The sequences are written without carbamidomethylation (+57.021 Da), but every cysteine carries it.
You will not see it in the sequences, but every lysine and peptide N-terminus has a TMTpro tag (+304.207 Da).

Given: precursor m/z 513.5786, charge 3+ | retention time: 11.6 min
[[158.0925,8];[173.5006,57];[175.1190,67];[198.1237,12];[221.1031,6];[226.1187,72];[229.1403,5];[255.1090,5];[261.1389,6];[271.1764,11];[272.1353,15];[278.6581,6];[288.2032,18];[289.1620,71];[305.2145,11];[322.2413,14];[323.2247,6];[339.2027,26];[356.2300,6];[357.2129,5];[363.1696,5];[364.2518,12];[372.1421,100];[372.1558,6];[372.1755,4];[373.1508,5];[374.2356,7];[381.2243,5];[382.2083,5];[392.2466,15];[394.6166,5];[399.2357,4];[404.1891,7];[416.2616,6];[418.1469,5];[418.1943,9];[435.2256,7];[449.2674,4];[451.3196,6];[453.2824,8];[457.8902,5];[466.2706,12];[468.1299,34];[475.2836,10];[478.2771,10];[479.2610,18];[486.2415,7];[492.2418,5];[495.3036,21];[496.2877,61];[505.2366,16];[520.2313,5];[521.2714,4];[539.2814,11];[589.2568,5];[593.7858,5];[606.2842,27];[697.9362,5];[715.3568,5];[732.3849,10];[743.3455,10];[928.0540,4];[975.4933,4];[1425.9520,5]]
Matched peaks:
158.0925 y1-NH3
175.1190 y1
272.1353 y2-NH3
289.1620 y2
305.2145 whole tag
363.1696 y6-H2O++
364.2518 a1
372.1755 y6++
392.2466 b1
404.1891 y3
475.2836 b2-CH4SO
492.2418 p-CH4SO+++
505.2366 y4
521.2714 b2-H2O
539.2814 b2
589.2568 y5-NH3
606.2842 y5
732.3849 b4-CH4SO
743.3455 y6
Top candidate: SM[Oxidation]QEHTTDNR
Confidence: 0.99
Formula: C54[13C]7H100N18[15N]2O24S | Matched intensity: 33% | Cleavages seen: 8 of 9 | Species: Rattus norvegicus | Neutral mass: 1537.714 Da | Order taken from the database: Q3-E4

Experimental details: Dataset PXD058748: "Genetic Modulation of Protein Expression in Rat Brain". Species: Rattus norvegicus. The sample: material: whole brain. The digestion used trypsin. How were the spectra acquired? On Orbitrap Fusion, using HCD.